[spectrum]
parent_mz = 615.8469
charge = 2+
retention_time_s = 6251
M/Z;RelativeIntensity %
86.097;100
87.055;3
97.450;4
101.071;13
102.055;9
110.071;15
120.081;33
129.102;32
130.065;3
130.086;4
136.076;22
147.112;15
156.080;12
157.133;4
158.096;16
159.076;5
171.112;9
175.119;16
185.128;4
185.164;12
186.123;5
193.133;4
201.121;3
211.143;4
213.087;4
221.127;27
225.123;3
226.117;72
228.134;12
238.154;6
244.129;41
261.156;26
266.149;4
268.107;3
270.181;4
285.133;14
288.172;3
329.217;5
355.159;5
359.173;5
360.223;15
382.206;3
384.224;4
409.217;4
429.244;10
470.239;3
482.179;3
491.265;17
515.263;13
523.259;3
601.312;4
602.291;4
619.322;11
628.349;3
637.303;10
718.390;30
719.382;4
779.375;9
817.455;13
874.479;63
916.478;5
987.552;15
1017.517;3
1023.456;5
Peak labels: {"y1": 147.112, "y2": 261.156, "y3": 360.223, "y4": 491.265, "y5": 619.322, "y6": 718.390, "y7": 817.455, "y8": 874.479, "b3": 244.129, "y1-H2O": 129.102, "y1-NH3": 130.086, "y5-NH3": 602.291, "b3-H2O": 226.117, "int IG": 171.112, "int VQ": 228.134, "int VIG": 270.181, "int VQM": 359.173, "int GVVQ": 384.224, "imm. L/I": 86.097, "imm. N": 87.055, "imm. Q": 101.071}
Assignment: GSVIGVVQMVNK - 0.99
Mods: none
Mass error: -0.8 ppm
Explained intensity: 59%
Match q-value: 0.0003
Residues the ladder does not order: G1-V3

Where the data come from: The sample originates from Mus musculus. Sample details: material: whole brain lysate immunoprecipitate; treatment: anti-Gαo IP, GDP; dose: 100 µM nucleotide; extract: gel plug in-gel tryptic digest. Cleavage enzyme: trypsin. Measurements were performed with Q Exactive Plus as the instrument.